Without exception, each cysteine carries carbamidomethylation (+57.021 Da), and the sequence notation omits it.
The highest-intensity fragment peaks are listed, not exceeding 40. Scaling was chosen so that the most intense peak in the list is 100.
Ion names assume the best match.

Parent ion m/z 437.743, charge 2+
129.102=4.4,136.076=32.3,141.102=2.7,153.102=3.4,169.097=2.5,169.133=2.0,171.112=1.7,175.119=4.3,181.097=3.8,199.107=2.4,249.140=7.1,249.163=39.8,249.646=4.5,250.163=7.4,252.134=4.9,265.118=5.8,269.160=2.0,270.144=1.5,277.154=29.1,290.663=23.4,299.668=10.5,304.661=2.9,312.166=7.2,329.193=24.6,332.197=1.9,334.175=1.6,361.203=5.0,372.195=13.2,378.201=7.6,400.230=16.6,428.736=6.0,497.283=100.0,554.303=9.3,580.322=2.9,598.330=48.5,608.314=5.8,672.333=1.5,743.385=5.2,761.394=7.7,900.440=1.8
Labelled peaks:
m/z 136.076: Imm-Y
m/z 141.102: internal PA-CO
m/z 169.097: internal PA
m/z 171.112: internal TP-CO
m/z 175.119: y1
m/z 181.097: internal TP-H2O
m/z 199.107: internal TP
m/z 252.134: internal TPA-H2O
m/z 265.118: internal YT
m/z 270.144: internal TPA
m/z 277.154: b2
m/z 290.663: y6-H2O(2+)
m/z 299.668: y6(2+)
m/z 312.166: y3-NH3
m/z 329.193: y3
m/z 372.195: y7-H2O(2+)
m/z 378.201: b3
m/z 400.230: y4
m/z 428.736: p-H2O(2+)
m/z 497.283: y5
m/z 580.322: y6-H2O
m/z 598.330: y6
m/z 743.385: y7-H2O
m/z 761.394: y7
Candidates, best first:
1. LYTPAPGR	99%
PTMs: none
Calculated monoisotopic mass: 873.4709 Da
Cleavages seen: 6 of 7
Source protein: PIH1 domain-containing protein 1 (PIH1D1, Q9NWS0)
Residues: 193-200
Order not shown by the fragments: P6-G7

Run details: The origin of the sample is Homo sapiens. Fragment ions were generated by HCD.